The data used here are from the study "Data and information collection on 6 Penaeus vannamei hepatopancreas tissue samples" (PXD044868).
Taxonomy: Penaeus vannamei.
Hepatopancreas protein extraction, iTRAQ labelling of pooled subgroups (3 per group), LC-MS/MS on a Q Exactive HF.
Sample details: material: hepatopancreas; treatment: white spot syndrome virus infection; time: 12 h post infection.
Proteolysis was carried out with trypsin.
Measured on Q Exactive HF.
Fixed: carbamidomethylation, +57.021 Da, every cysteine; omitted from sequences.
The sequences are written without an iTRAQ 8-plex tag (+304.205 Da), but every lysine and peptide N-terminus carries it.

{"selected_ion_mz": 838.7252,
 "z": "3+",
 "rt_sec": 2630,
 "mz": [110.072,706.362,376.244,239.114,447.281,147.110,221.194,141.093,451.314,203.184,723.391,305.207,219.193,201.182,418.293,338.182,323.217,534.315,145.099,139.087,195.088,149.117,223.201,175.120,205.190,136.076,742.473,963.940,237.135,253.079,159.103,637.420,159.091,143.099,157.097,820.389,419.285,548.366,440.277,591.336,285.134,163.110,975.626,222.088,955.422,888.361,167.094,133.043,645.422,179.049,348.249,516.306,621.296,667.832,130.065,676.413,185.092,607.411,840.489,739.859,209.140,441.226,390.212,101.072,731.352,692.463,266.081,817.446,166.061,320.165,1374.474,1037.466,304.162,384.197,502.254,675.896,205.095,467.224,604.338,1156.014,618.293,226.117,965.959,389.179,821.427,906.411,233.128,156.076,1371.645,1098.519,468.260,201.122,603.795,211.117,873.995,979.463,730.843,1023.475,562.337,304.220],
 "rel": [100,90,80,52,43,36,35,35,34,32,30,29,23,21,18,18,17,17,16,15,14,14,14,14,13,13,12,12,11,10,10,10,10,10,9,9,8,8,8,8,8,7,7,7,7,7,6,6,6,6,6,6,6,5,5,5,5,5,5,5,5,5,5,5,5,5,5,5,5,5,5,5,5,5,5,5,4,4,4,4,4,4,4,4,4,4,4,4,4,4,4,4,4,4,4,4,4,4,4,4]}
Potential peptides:
  THVEYSANQGSFADDFHVW - 0.25
Neutral mass: 2513.154 Da
Peak assignments:
| m/z | ion |
|---|---|
| 101.072 | immonium Q |
| 110.072 | immonium H |
| 136.076 | immonium Y |
| 159.091 | immonium W |
| 205.095 | y1 |
| 304.162 | y2 |
| 441.226 | y3 |
| 502.254 | b6-H2O²⁺ |
| 603.795 | b8²⁺ |
| 667.832 | b9²⁺ |
| 730.843 | b11-H2O²⁺ |
| 731.352 | b11-NH3²⁺ |
| 739.859 | b11²⁺ |
| 906.411 | b14²⁺ |
| 955.422 | b15-NH3²⁺ |
| 963.940 | b15²⁺ |
| 1037.466 | b16²⁺ |